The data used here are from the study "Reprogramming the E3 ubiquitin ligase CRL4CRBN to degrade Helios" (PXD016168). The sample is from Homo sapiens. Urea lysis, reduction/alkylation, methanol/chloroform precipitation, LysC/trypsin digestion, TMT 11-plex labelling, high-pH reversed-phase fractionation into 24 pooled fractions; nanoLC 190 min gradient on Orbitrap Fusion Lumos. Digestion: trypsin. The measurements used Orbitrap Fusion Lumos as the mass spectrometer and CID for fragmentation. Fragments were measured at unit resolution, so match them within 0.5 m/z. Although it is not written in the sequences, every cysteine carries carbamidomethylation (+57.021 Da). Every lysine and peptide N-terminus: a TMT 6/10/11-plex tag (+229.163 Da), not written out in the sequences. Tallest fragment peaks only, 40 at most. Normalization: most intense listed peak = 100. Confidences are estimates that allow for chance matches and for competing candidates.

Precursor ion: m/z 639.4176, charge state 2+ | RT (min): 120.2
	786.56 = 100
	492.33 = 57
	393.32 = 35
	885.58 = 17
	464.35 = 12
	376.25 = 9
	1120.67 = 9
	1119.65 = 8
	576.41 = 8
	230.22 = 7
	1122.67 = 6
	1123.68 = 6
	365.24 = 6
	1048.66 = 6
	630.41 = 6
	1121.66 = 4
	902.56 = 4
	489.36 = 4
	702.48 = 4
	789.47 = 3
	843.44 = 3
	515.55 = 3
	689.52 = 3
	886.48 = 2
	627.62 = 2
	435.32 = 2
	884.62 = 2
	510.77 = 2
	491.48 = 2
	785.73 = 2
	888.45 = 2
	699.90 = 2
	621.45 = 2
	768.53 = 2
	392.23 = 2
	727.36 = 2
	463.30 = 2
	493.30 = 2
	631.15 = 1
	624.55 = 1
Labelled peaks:
| m/z | ion |
|---|---|
| 376.25 | y_1 +K |
| 489.36 | y_2 +L |
| 576.41 | y_3 +S |
| 689.52 | y_4 +L |
| 702.48 | b_4 |
| 789.47 | b_5 +S |
| 902.56 | b_6 +L |
| 885.58 | b_6-NH3 |
| 630.41 | precursor-H2O^2 |
| 886.48 | b_6-NH3 iso1 |
Rank 1: M[+15.9949]VLLSLK, very strong, 98%
Modifications: oxidation on M1 | Chemical formula: C53[13C]8H110N10[15N]2O14S | Calculated mass: 1276.8194 Da | Error: +1.0 ppm | Intensity explained: 17% | Bonds covered: 4 of 6 | Source protein: Protein FAM135B (FAM135B, Q49AJ0) | Taxon: Homo sapiens | Neutral mass: 1276.821 Da | Residues whose order the peaks leave open: M1-L3